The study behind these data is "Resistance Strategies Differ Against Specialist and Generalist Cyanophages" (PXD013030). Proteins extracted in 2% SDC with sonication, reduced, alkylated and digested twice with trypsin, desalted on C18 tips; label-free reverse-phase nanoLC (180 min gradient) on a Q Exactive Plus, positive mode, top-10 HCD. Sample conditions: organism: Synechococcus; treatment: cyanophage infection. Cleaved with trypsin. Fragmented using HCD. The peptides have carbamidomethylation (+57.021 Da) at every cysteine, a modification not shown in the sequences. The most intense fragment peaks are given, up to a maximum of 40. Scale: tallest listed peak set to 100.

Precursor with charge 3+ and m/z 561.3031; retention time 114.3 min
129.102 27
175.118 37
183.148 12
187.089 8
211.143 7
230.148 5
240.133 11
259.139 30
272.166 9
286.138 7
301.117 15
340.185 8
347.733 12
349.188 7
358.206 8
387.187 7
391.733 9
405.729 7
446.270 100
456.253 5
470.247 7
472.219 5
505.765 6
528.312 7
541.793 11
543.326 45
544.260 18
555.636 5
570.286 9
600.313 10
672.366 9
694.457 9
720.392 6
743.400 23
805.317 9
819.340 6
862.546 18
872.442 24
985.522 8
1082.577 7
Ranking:
* M[Oxidation]IGAT[Dehydrated]KPLEAEPGTIR (confidence 0.65)
Neutral mass: 1680.887 Da
Peak identities:
175.118: y1
183.148: internal-PL-CO
211.143: internal-PL
272.166: y5++
340.185: b7-H2O++
349.188: b7++
405.729: b8++
446.270: y4
470.247: b9++
472.219: b5
505.765: b10++
541.793: y10++
543.326: y5
570.286: b11++
600.313: b6
672.366: y6
743.400: y7
872.442: y8
985.522: y9
1082.577: y10